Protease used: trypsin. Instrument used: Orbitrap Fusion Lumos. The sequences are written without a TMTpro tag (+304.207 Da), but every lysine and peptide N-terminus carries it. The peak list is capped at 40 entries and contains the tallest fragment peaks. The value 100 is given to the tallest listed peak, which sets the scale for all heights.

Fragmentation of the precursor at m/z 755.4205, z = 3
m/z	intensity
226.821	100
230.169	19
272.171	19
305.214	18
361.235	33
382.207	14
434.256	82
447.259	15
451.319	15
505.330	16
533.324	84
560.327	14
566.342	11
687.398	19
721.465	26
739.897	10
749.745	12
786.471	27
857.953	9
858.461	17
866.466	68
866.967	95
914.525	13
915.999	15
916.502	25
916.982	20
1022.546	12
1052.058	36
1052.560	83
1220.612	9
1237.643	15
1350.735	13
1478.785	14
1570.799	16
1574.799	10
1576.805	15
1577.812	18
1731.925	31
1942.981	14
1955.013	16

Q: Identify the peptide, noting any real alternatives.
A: EVPGVQLTNEGDNRK (0.99)

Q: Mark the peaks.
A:
305.21  tag ion
361.24  y3++
382.21  internal-PGVQ
434.26  b1
447.26  y5++
451.32  y1
505.33  a2
533.32  b2
687.40  b4
721.47  y3
739.90  y10++
749.75  precursor-NH3+++
786.47  b5
857.95  y13-NH3++
858.46  y13-NH3++ 13C
866.47  y13++
866.97  y13++ 13C
914.53  b6
916.00  y14++
916.50  y14++ 13C
1022.55  y6
1220.61  y8-NH3
1237.64  y8
1350.74  y9
1478.79  y10
1731.93  y13

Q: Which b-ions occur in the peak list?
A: b1, b2, b4, b5 and b6.

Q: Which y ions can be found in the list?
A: y1, y3, y5, y6, y8, y9, y10, y13 and y14.